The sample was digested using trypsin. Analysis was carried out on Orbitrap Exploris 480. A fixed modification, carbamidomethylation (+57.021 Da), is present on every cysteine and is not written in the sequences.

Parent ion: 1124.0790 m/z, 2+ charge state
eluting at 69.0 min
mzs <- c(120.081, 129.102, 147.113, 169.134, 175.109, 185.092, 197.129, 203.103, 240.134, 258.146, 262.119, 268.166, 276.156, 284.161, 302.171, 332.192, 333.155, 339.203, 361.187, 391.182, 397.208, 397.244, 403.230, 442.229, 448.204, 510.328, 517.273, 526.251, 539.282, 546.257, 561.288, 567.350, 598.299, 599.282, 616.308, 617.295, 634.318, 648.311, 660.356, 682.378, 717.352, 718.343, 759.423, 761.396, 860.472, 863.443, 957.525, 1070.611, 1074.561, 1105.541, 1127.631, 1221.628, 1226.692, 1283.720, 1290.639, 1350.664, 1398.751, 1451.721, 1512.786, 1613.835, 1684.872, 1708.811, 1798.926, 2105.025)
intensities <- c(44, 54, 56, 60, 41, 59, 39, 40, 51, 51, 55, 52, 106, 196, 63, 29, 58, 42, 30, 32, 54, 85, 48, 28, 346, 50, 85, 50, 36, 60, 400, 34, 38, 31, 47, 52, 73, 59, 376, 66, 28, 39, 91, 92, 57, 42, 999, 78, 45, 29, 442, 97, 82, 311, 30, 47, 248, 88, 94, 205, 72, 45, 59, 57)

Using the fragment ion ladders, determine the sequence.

The precursor at m/z 1124.0790 with charge 2+ has a neutral mass of 2246.143 Da.

y series | from C-terminus | start H2O + H+ (19.018):
y1 147.113: +128.095 = K
y2 276.156: +129.043 = E
y3 391.182: +115.026 = D
y4 448.204: +57.022 = G
y5 561.288: +113.084 = L/I
y6 660.356: +99.068 = V
y7 759.423: +99.067 = V
y8 860.472: +101.049 = T
y9 957.525: +97.053 = P
y10 1070.611: +113.086 = L/I
y11 1127.631: +57.020 = G
y12 1226.692: +99.061 = V
y13 1283.720: +57.028 = G
y14 1398.751: +115.031 = perhaps D
y15 1512.786: +114.035 = N
y16 1613.835: +101.049 = T
y17 1684.872: +71.037 = A
y18 1798.926: +114.054 = N
Subtracting the last y ion from MH+: 448.22 = unidentified residues

Beginning at a proton (1.007), read the b ions from the N-terminus:
b2 203.103: +202.096 = a gap that may be A + M, or T + T (this step gives no order)
b3 302.171: +99.068 = V
b 634.318: +332.147 = unidentified residues
b 1290.639: +656.321 = unidentified residues

From b 302.171, y 1798.926 and the neutral mass: 147.06 = F

What the steps support is [202.096]VFNATN[115.031]GVGLPTVVLGDEK; they leave the rest open. I and L are not distinguished.

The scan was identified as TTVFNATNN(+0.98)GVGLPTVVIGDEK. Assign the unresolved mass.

202.096 Da is TT, whose residues add up to 202.095.
115.031 Da is N(+0.98), whose residues add up to 115.027.
Peptide mass: 2246.143 Da (calculated).

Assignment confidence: confident
Labelled peaks:
ion	m/z
y1	147.113
y2	276.156
y3	391.182
y4	448.204
y5	561.288
y6	660.356
y7	759.423
y8	860.472
y9	957.525
y10	1070.611
y11	1127.631
y12	1226.692
y13	1283.720
y14	1398.751
y15	1512.786
y16	1613.835
y17	1684.872
y18	1798.926
b2	203.103
b3	302.171
b6	634.318
b13	1290.639
y1-18	129.102
y2-18	258.146
b2-18	185.092
b3-18	284.161
b5-17	546.257
b6-18	616.308
b6-17	617.295
b7-18	717.352
b7-17	718.343
a2	175.109
internal-FN	262.119
internal-GLP	268.166
internal-FNA	333.155
internal-VFN	361.187
internal-PTVV	397.244
internal-PTVVI	510.328
internal-PTVVIG	567.350
imm. F	120.081